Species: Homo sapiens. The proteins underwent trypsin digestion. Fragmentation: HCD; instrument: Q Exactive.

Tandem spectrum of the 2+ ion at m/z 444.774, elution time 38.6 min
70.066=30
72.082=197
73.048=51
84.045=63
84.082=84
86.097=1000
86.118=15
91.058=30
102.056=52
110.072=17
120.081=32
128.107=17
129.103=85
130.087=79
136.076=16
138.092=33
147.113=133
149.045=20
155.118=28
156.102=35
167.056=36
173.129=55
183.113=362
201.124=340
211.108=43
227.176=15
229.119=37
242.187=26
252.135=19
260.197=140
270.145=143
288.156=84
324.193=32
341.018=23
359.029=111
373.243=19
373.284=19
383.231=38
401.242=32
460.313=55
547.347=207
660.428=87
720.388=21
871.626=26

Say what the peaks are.
* 86.097 = L/I immonium
* 201.124 = a2
* 547.347 = y5
* 72.082 = V immonium
* 270.145 = internal LSS-H2O
* 260.197 = y2
* 147.113 = y1
* 660.428 = y6
* 129.103 = y1-H2O
* 84.082 = K-NH3 immonium
* 288.156 = internal LSS
* 130.087 = y1-NH3
* 84.045 = E-H2O immonium
* 460.313 = y4
* 102.056 = a1
* 211.108 = b2-H2O
* 229.119 = b2
* 324.193 = b3-H2O
* 401.242 = internal LSSI
* 242.187 = y2-H2O
* 373.284 = y3
* 227.176 = internal IL

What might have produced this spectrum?
EVLSSILK
Assignment confidence: high